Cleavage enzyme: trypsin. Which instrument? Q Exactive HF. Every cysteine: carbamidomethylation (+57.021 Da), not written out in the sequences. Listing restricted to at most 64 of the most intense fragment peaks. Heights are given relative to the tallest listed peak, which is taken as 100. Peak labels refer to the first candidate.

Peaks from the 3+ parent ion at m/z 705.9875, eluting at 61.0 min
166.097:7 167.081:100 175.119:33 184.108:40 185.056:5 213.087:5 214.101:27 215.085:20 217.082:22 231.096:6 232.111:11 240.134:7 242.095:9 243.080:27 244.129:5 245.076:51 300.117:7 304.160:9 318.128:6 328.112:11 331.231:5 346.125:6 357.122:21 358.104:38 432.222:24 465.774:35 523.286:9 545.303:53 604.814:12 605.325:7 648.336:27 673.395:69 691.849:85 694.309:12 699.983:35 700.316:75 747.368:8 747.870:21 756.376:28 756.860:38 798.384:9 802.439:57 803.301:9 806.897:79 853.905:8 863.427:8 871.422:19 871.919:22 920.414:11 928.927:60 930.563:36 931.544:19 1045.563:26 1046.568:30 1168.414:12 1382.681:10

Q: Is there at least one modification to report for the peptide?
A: No modification to report.

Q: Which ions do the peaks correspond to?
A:
y1	175.119
y2	304.160
y3	432.222
y4	545.303
y5	673.395
y6	802.439
y7^2+	465.774
y8	1045.563
y8^2+	523.286
y9^2+	604.814
y10^2+	648.336
y11	1382.681
y11^2+	691.849
y15^2+	928.927
y15-NH3^2+	920.414
b2-H2O	242.095
b2-NH3	243.080
b7-H2O	803.301
b10-H2O	1168.414
a2	232.111
precursor-H2O^3+	699.983
precursor-NH3^3+	700.316
internal-ET-H2O	213.087
internal-TD	217.082
internal-ET	231.096
internal-DK	244.129
internal-ETD-H2O	328.112
internal-ETD	346.125
y8 M+1	1046.568

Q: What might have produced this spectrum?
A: QMEETDSSYDKEKLQER (prob. 99%)

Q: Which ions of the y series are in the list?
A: y1, y2, y3, y4, y5, y6, y7, y8, y9, y10, y11 and y15.

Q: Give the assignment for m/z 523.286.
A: The signal at m/z 523.286 is annotated y8^2+: the last 8 residues (DKEKLQER), charge 2+.

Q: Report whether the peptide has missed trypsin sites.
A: 2 altogether: after K11 and K13.